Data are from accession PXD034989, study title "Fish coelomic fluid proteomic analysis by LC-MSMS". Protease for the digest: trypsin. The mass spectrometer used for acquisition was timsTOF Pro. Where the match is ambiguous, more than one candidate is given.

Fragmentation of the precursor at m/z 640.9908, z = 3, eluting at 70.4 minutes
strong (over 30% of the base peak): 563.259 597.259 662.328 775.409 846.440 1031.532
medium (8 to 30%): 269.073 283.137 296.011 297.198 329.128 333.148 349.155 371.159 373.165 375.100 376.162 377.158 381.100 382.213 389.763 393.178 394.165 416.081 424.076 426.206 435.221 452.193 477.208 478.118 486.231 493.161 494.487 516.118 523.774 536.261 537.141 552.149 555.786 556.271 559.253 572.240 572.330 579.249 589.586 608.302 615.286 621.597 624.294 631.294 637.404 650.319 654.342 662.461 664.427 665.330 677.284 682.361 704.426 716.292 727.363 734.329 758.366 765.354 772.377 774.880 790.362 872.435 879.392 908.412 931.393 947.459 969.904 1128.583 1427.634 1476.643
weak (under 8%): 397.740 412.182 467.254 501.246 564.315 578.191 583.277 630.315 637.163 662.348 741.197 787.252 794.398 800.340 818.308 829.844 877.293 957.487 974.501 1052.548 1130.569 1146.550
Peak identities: 563.259 y4; 662.328 y5; 775.409 y6; 846.440 y7; 974.501 y8; 1031.532 y9; 1128.583 y10; 412.182 b3; 597.259 b5; 947.459 b9; 1146.550 b11; 957.487 y8-NH3; 555.786 y10-H2O^2; 556.271 y10-NH3^2; 654.342 y12-NH3^2; 579.249 b5-H2O; 677.284 b6-NH3; 872.435 b8-H2O; 283.137 internal GQP
Assignment: YTFGQPVPGQALVEVC[Carbamidomethyl]R
ID confidence: 0.99
Modifications: carbamidomethylation on C16
Molecular formula: C86H133N23O25S
Neutral mass: 1919.951 Da
Order not shown by the fragments: Y1-F3, G4-Q5, P6-V7, E14-R17